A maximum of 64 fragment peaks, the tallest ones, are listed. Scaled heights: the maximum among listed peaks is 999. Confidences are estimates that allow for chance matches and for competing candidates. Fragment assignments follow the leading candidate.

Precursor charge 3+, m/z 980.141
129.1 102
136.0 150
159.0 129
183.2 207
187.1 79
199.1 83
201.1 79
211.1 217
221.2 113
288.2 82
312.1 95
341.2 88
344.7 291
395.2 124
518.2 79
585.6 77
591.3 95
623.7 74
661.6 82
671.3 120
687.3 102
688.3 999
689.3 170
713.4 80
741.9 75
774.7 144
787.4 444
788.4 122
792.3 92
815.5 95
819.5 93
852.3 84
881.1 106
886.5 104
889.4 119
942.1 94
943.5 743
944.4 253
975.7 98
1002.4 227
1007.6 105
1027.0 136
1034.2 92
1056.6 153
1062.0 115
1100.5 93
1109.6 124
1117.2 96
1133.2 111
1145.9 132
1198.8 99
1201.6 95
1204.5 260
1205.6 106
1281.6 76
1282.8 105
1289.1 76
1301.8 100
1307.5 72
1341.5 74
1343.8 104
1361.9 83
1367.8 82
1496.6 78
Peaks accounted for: 395.2 y3 +GYR | 591.3 y5 +PV | 688.3 y6 +P | 787.4 y7 +V | 886.5 y8 +V | 943.5 y9 +G | 1056.6 y10 +I | 1343.8 y13 +DDG | 187.1 b3++ +SQR | 687.3 b6 +ISD | 889.4 b8 +SD | 1002.4 b9 +I | 1204.5 b11 +SD | 1496.6 b13 +YE | 942.1 b17++ | 1027.0 b19++ +IG | 671.3 y6-NH3 | 1117.2 b21-H2O++ | 136.0 Imm-Y | 689.3 y6 13C | 788.4 y7 13C | 944.4 y9 13C | 1205.6 b11 13C
Suggested sequence: SQRISDSDISDYEVDDGIGVVPPVGYR, 99%
Calculated monoisotopic mass: 2937.3992 Da; Bonds covered: 14 of 26; Organism: Mus musculus; Neutral mass: 2937.401 Da

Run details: The sample derives from Mus musculus. Recorded for this sample: strain: Swiss; material: brain synaptic membrane fraction; time: postnatal day 15; extract: co-immunoprecipitation, on-bead tryptic digest. Digestion protease: trypsin. Instrument = Orbitrap Fusion; fragmentation = HCD. The fragment scans are low resolution (about ±0.5 m/z).